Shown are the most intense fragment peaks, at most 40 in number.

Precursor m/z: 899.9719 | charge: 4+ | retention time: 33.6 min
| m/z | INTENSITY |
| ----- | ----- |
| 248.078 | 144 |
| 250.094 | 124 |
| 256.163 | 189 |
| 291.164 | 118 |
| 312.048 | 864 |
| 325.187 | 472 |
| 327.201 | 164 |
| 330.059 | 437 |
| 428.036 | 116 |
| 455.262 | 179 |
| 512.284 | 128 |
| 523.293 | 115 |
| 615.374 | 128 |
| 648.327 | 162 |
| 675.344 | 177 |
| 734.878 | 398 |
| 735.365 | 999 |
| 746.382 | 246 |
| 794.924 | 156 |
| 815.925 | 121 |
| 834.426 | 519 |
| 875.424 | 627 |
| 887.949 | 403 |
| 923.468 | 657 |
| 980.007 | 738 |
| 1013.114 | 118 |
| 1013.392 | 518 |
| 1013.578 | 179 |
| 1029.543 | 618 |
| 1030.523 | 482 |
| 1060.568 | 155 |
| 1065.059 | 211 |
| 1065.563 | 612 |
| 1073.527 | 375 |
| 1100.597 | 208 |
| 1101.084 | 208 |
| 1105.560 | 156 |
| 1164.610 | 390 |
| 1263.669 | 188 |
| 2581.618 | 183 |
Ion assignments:
y8+: 735.365
y20++: 980.007
y19++: 923.468
b9+: 875.424
y21++: 1029.543
y9+: 834.426
int. PVQ: 325.187
y18++: 887.949
y24++: 1164.610
b11+: 1073.527
b8+: 746.382
y22++: 1065.059
y23++: 1100.597
b3+: 256.163
b5+: 455.262
b7+: 675.344
b4+: 327.201
y7+: 648.327
y16++: 794.924
b6+: 512.284
y3+: 291.164
Peptide: ALAAQGYAEPTPVQAAVLAADAADRDLLVSAQTGSGK
Conf.: 0.99
Modifications: none | Precursor mass error: +2.9 ppm | Share of listed intensity explained: 60% | Bonds covered: 20 of 36 | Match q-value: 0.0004 | Organism: Caulobacter vibrioides

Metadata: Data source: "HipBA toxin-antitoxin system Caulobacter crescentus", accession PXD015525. Sample: Caulobacter vibrioides NA1000. Recorded for this sample: strain: NA1000; material: cells; genotype: wild type; time: exponential phase; medium: PYE; extract: SCX fraction, IMAC phosphopeptide enrichment. Proteins were proteolysed with trypsin. Tandem mass spectra were obtained on Q Exactive by means of HCD fragmentation.